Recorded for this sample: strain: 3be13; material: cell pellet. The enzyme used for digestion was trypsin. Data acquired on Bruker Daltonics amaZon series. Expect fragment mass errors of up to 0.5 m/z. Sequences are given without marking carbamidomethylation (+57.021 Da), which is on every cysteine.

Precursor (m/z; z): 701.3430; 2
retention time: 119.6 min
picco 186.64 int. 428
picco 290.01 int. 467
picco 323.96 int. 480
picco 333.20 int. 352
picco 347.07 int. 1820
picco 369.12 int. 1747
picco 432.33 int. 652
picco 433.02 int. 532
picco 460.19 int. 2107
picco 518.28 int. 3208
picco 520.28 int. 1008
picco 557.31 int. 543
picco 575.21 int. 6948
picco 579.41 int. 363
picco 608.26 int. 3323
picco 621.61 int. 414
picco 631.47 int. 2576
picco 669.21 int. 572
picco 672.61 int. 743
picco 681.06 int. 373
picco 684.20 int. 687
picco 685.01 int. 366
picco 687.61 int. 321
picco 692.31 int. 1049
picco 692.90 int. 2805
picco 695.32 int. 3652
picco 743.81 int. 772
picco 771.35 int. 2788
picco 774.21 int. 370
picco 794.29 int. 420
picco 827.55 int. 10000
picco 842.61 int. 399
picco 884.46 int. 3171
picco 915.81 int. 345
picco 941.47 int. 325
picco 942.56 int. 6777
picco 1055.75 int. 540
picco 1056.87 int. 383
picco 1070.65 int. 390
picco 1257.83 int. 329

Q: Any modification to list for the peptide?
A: No reportable modification.

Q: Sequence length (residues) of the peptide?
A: It has 12 residues.

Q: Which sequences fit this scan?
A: GECIDPVLGQWK
Confidence in the match: firm
Other contenders: none close

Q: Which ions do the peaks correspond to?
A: y2 333.20 | y4 518.28 | y5 631.47 | y7 827.55 | y8 942.56 | y9 1055.75 | y10++ 608.26 | b3 347.07 | b4 460.19 | b5 575.21 | b7 771.35 | b8 884.46 | b9 941.47 | b5-H2O 557.31 | a4 432.33 | prec-H2O++ 692.31 | y9 M+1 1056.87

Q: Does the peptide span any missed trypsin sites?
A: Count: 0.

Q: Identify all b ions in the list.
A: b3, b4, b5, b7, b8 and b9.

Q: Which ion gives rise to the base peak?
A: The peak at m/z 827.55 comes from y7, that is, the last 7 residues (PVLGQWK), charge 1+.

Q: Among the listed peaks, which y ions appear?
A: y2, y4, y5, y7, y8, y9 and y10.